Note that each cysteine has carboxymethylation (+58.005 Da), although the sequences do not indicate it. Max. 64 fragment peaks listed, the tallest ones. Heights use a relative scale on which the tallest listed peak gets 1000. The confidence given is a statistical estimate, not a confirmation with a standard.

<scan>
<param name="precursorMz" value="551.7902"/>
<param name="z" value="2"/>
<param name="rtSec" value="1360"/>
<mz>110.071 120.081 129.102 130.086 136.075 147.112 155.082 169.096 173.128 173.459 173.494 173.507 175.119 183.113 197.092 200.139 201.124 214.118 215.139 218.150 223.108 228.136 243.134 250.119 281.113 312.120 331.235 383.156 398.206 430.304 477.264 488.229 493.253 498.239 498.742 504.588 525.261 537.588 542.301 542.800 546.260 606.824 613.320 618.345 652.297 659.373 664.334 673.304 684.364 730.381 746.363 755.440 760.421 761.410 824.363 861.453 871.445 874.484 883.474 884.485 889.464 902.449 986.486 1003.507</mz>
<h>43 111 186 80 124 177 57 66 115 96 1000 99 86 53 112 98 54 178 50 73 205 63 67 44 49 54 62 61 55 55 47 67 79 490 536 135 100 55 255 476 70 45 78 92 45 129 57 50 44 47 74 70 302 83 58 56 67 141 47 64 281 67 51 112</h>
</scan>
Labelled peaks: {"y1-H2O": 129.102, "y1-NH3": 130.086, "y1": 147.112, "b2-NH3": 197.092, "y2-H2O": 200.139, "y2-NH3": 201.124, "b2": 214.118, "y2": 218.150, "y3": 331.235, "y4": 430.304, "y9-H2O++": 493.253, "y6": 659.373, "y7": 760.421, "y8-H2O": 871.445, "y8": 889.464, "y9-NH3": 986.486, "y9": 1003.507}
Leading candidate: VNETNDVLAK (confident)
Mods: none; Chemical formula: C46H79N13O18; Calculated mass: 1101.5666 Da; Precursor error: -0.7 ppm; Intensity explained: 26%; Bonds covered: 8 of 9; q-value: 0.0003; Residues the ladder does not order: N5-D6

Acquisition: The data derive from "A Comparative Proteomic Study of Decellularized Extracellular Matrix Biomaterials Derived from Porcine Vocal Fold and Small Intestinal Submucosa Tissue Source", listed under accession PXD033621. In terms of species, the sample is from Sus scrofa. Sample conditions: material: vocal fold; treatment: native (not decellularized). Proteolysis was carried out with trypsin. MS/MS acquired on Orbitrap Fusion.